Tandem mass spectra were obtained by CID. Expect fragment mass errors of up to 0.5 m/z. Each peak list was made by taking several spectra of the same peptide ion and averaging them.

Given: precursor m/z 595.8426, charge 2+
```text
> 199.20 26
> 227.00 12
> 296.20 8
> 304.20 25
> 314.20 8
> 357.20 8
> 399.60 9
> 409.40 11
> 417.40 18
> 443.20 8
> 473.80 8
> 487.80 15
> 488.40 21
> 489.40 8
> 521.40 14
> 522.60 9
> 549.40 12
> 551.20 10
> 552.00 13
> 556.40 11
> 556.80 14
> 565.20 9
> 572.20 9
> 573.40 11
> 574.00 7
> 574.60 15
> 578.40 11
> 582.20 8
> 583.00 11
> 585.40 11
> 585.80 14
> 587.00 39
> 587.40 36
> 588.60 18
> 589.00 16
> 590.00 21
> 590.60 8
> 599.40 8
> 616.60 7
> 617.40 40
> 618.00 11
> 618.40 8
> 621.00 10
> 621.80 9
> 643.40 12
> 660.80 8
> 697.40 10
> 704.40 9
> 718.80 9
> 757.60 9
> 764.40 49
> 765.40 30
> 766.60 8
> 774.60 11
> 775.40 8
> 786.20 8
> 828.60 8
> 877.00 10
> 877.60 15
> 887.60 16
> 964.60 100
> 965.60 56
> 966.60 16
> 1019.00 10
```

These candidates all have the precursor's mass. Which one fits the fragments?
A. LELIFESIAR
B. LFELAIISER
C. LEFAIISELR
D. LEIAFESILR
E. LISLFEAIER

LISLFEAIER, labeled E.

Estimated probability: 0.99
Peak annotations: {"964.60": "y8", "965.60": "y8 13C", "764.40": "y6", "617.40": "y5", "587.00": "precursor-H2O 2+", "765.40": "y6 13C", "199.20": "a2", "304.20": "y2", "488.40": "y4", "417.40": "y3", "887.60": "b8", "877.60": "y7", "409.40": "b4-H2O", "556.40": "b5-H2O", "774.60": "b7", "314.20": "b3", "489.40": "y4 13C", "296.20": "b3-H2O", "599.40": "y5-H2O"}